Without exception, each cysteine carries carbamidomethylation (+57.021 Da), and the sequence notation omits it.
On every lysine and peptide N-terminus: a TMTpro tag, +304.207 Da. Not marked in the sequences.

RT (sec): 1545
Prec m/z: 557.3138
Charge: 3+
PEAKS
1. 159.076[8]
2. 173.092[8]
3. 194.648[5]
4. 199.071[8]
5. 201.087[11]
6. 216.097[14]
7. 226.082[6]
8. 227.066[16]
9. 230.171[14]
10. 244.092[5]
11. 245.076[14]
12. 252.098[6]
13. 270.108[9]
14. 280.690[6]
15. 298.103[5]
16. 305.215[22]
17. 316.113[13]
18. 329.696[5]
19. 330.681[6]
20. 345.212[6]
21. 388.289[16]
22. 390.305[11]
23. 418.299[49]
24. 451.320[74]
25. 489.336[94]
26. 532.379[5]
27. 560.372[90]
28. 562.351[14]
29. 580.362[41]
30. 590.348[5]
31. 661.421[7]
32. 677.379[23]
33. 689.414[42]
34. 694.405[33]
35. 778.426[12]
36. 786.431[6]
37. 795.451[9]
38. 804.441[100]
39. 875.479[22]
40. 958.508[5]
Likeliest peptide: LAAEDATNEK 99%
Modifications: only the fixed ones
Theoretical neutral mass: 1668.9180 Da
Mass error: +1.0 ppm
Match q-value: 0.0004
Neutral mass: 1668.920 Da
Order not fixed by the main ion series: none
Annotation:
451.32 y1+
580.36 y2+
694.41 y3+
795.45 y4+
418.30 b1+
489.34 b2+
560.37 b3+
689.41 b4+
804.44 b5+
875.48 b6+
562.35 y2-H2O+
677.38 y3-NH3+
778.43 y4-NH3+
786.43 b5-H2O+
958.51 b7-H2O+
390.31 a1+
532.38 a3+
661.42 a4+
173.09 int. AT
201.09 int. AE
216.10 int. TN
226.08 int. NE-H2O
227.07 int. ED-H2O
244.09 int. NE
245.08 int. ED
298.10 int. AED-H2O
316.11 int. AED
305.22 whole tag

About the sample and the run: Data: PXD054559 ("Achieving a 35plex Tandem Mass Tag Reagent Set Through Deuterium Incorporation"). The sample was sourced from Homo sapiens. Conditions of this sample: material: cells. Proteins were cut into peptides with trypsin. The method of fragmentation was HCD.